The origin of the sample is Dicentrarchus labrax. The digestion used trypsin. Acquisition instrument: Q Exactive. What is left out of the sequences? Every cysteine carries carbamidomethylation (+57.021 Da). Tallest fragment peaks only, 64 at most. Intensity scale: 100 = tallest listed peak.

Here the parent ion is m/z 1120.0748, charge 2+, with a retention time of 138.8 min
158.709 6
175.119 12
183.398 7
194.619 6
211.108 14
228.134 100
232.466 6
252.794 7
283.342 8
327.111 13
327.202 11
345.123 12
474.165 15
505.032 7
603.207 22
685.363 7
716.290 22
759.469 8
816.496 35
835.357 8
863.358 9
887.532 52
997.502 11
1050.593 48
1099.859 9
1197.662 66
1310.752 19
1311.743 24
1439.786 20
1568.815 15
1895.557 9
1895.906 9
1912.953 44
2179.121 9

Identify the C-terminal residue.
Arginine [R].

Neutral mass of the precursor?
2238.135 Da, the result of (m/z minus 1.00728) times 2.

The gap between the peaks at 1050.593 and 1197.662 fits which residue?
The gap amounts to 147.069; the matching residue is phenylalanine (F) at residue mass 147.068.

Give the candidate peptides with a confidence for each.
#1 VQVPSCEEIFYAGTGSLLLR: confident, 99%

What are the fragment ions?
175.119: y1; 211.108: b2-NH3; 228.134: b2; 327.111: internal PSC-H2O; 327.202: b3; 345.123: internal PSC; 474.165: internal PSCE; 603.207: internal PSCEE; 716.290: internal PSCEEI; 759.469: y7; 816.496: y8; 887.532: y9; 997.502: y18-H2O²⁺; 1050.593: y10; 1197.662: y11; 1310.752: y12; 1439.786: y13; 1568.815: y14; 1895.906: y17-NH3; 1912.953: y17

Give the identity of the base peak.
You are looking at b2 at m/z 228.134, which corresponds to the first 2 residues (VQ), charge 1+.

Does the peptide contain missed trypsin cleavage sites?
No, none.

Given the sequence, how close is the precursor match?
With a calculated m/z of 1120.0750, the error comes to -0.2 ppm.